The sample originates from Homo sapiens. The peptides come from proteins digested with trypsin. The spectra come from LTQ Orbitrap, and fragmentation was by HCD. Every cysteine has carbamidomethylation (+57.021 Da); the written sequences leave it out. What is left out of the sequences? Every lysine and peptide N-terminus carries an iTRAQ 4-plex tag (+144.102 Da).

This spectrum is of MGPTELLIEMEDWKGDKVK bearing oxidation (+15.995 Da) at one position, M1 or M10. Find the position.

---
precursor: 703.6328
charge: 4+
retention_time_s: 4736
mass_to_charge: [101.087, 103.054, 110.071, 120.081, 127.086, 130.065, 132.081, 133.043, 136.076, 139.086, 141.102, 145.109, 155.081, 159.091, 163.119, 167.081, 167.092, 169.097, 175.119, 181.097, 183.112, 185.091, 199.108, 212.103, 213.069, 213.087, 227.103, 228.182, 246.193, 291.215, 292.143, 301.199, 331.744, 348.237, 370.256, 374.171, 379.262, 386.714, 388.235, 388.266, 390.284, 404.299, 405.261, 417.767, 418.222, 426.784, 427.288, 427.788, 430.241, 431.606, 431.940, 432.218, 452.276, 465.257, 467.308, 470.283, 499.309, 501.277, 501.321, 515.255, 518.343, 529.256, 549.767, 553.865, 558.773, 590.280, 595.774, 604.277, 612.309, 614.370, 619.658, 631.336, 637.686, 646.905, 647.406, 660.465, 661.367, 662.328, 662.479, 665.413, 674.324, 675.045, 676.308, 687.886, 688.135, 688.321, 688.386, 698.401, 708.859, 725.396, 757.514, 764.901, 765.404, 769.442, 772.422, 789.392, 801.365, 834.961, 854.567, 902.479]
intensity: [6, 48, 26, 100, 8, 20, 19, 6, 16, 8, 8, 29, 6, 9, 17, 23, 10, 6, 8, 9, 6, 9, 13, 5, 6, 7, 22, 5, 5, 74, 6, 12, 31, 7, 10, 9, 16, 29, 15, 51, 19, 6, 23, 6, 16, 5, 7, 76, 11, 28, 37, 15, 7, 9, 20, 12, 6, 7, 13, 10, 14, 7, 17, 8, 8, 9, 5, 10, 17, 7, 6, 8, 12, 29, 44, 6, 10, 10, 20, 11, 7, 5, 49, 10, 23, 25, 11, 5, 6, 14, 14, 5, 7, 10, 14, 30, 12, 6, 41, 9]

M1 is the site: M(ox)GPTELLIEMEDWKGDKVK. When tested against b5 at 676.308, b6 at 789.392 and b7 at 902.479, the placement at M1 holds and the placement at M10 does not.

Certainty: confident, 99%
Fragment matches: 145.109 (whole tag) | 159.091 (W immonium) | 291.215 (y1) | 292.143 (b1) | 331.744 (y3++) | 390.284 (y2) | 417.767 (y5++) | 418.222 (a3) | 431.606 (y7+++) | 431.940 (y7+++ isotope) | 529.256 (b4-H2O) | 553.865 (y6++) | 612.309 (b5-CH4SO) | 646.905 (y7++) | 647.406 (y7++ isotope) | 662.479 (y3) | 675.045 (y13+++) | 676.308 (b5) | 725.396 (b6-CH4SO) | 789.392 (b6) | 902.479 (b7)